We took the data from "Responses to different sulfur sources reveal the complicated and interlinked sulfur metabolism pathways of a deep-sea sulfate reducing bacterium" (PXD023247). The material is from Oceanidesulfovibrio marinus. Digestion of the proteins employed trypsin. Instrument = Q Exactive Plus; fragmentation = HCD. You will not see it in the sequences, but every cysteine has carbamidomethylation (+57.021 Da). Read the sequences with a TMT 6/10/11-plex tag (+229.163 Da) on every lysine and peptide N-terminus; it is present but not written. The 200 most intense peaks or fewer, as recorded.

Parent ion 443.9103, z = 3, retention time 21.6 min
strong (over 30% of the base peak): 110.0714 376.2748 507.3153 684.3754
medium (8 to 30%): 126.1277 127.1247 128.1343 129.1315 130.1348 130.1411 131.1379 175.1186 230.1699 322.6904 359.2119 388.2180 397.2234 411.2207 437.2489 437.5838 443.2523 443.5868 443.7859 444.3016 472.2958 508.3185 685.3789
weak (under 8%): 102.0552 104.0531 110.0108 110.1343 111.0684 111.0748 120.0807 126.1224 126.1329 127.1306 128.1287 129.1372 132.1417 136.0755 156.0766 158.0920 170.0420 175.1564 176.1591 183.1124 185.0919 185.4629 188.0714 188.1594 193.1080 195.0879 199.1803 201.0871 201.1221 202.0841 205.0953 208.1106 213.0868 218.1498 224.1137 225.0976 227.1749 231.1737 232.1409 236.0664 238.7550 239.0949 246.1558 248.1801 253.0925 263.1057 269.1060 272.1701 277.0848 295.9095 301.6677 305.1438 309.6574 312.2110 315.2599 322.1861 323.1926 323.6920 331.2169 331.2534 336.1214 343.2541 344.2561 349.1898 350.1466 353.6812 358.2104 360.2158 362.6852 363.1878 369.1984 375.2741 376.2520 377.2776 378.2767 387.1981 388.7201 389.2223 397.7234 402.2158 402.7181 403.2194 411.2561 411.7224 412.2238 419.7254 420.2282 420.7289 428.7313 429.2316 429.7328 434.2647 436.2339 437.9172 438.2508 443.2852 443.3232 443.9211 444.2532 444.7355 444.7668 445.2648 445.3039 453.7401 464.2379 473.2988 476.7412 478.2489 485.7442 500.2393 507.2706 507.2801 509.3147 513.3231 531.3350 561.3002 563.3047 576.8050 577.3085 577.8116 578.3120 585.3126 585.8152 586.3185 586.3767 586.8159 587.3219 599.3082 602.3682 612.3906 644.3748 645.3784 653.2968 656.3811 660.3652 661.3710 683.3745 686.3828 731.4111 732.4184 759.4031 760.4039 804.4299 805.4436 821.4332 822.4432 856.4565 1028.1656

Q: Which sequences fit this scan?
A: LTSAEVMGHR
Certainty: near certain

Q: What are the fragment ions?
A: immonium E = 102.06, immonium M = 104.05, immonium H = 110.07, immonium H isotope = 111.07, tag reporter = 126.12, tag reporter = 126.13, tag reporter = 126.13, tag reporter = 127.12, tag reporter = 127.13, tag reporter = 128.13, tag reporter = 128.13, tag reporter = 129.13, tag reporter = 129.14, tag reporter = 130.13, tag reporter = 130.14, tag reporter = 131.14, tag reporter isotope = 132.14, y1-NH3 = 158.09, y1 = 175.12, tag ion = 230.17, tag ion isotope = 231.17, a1 = 315.26, b1 = 343.25, b1 isotope = 344.26, y3 = 369.20, y4 = 500.24, b3-H2O = 513.32, b3 = 531.34, y5 = 599.31, b4 = 602.37, b5 = 731.41, b5 isotope = 732.42
Probably mixed in: EIPDHMK, charge 3, m/z 443.25; its peaks: y1 = 376.27, b2 = 472.30, y2 = 507.32, y3 = 644.37, b4 = 684.38, y4 = 759.40, b5 = 821.43, y5 = 856.46